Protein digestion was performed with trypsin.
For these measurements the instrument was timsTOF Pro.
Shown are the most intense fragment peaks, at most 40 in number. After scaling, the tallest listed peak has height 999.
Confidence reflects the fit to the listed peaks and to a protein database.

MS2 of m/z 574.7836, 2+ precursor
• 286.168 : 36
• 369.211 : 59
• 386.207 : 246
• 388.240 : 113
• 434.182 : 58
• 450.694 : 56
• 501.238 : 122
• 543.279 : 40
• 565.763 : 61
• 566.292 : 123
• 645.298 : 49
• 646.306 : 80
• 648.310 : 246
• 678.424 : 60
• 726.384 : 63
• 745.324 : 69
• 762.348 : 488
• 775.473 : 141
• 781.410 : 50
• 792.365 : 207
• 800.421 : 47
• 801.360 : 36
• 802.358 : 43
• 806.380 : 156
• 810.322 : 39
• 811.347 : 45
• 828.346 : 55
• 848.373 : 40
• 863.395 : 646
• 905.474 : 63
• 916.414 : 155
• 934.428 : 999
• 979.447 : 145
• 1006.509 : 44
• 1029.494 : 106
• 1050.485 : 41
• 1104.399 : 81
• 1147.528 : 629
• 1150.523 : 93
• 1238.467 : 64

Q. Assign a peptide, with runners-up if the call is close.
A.
1) TLATNFDPNR 99%

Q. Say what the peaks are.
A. 386.207 [y3], 501.238 [y4], 648.310 [y5], 762.348 [y6], 863.395 [y7], 934.428 [y8], 745.324 [y6-17], 916.414 [y8-18], 1029.494 [y9-18], 369.211 [b4-18]

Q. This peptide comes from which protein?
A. Carboxypeptidase M14B (PDIGIT_LOCUS14607, A0A9W4USS7), residues 183 to 192.